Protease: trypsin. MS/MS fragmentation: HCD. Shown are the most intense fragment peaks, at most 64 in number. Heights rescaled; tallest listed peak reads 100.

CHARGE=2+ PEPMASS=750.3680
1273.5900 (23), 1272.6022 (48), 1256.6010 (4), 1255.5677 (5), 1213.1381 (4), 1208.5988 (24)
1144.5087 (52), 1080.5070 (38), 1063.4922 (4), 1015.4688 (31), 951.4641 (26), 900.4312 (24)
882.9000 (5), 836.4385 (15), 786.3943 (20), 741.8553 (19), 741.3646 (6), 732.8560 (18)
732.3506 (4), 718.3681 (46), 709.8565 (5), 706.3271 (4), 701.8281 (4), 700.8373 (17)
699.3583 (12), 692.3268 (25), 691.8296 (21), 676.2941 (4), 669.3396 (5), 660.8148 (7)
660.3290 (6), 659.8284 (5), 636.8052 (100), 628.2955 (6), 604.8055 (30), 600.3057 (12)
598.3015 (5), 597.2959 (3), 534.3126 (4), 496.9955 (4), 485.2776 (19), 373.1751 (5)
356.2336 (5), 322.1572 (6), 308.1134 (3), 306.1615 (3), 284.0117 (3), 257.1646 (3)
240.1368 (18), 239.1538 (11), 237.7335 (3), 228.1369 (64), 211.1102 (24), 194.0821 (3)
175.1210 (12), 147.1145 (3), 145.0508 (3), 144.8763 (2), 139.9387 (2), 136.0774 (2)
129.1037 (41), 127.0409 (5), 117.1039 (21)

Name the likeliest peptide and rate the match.
VQKEDNSTYIM(ox)R
Est. probability: 0.99

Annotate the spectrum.
636.8052: y10++; 228.1369: b2; 1144.5087: y9; 1272.6022: y10; 718.3681: prec-CH4SO++; 1080.5070: y9-CH4SO; 1015.4688: y8; 604.8055: y10-CH4SO++; 951.4641: y8-CH4SO; 692.3268: y11-NH3++; 211.1102: b2-NH3; 900.4312: y7; 1208.5988: y10-CH4SO; 691.8296: y11-H2O++; 786.3943: y6; 485.2776: b4; 741.8553: prec-NH3++; 700.8373: y11++; 836.4385: y7-CH4SO; 175.1210: y1; 600.3057: b5; 699.3583: y5; 628.2955: y10-NH3++; 322.1572: y2; 741.3646: prec-H2O++; 1255.5677: y10-NH3; 373.1751: int KED; 356.2336: b3; 534.3126: y4-CH4SO; 257.1646: int QK; 136.0774: Y immonium

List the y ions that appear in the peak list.
y1, y2, y5, y6, y7, y8, y9, y10 and y11.